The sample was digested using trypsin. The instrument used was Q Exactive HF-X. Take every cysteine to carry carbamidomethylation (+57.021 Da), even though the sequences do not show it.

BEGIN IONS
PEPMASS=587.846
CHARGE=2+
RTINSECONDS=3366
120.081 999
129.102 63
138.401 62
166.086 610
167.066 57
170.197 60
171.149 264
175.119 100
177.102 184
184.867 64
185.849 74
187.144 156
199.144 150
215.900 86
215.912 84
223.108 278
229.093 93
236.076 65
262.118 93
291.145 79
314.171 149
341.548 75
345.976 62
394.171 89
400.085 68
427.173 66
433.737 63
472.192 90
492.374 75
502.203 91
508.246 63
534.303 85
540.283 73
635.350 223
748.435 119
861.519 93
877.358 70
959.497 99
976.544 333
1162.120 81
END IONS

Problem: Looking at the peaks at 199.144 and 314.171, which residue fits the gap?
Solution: The difference is 115.027, which corresponds to aspartate (D), residue mass 115.027.

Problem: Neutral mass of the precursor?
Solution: From (m/z − 1.00728) × 2 we get 1173.677 Da.

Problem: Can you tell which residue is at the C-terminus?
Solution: It is arginine (R).

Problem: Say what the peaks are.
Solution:
- 171.149: a2
- 175.119: y1
- 199.144: b2
- 314.171: b3
- 534.303: y4
- 635.350: y5
- 748.435: y6
- 861.519: y7
- 976.544: y8

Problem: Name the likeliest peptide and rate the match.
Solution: VVDLLTPYVR (confident)